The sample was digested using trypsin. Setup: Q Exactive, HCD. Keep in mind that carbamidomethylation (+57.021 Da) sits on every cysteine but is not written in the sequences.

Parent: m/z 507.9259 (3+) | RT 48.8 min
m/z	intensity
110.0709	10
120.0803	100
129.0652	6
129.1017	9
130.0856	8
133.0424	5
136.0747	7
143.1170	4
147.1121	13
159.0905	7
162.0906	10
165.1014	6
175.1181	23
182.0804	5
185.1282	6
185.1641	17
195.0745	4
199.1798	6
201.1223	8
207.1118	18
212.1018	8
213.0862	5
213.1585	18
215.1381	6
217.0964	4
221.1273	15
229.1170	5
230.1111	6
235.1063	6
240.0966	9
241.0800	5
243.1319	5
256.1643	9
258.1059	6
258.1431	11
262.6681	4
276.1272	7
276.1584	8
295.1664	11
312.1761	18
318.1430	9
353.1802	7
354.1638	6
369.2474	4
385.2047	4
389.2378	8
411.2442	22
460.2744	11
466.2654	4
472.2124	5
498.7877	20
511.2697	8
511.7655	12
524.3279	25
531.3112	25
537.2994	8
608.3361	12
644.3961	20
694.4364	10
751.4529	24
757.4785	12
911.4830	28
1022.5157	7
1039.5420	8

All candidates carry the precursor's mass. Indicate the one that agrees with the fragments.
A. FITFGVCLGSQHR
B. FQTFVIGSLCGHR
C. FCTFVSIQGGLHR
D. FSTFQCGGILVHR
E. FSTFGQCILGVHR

FSTFQCGGILVHR (D). b and y ions matched: 2 for A, 2 for B, 2 for C, 10 for D and 6 for E.

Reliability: confident
Explained peaks:
175.1181 → y1
312.1761 → y2
411.2442 → y3
524.3279 → y4
262.6681 → y4++
694.4364 → y6
751.4529 → y7
911.4830 → y8
1039.5420 → y9
235.1063 → b2
1022.5157 → y9-NH3
511.7655 → y9-NH3++
217.0964 → b2-H2O
318.1430 → b3-H2O
207.1118 → a2
185.1641 → int. LV-CO
213.1585 → int. LV
110.0709 → immonium H
120.0803 → immonium F
133.0424 → immonium C(cam)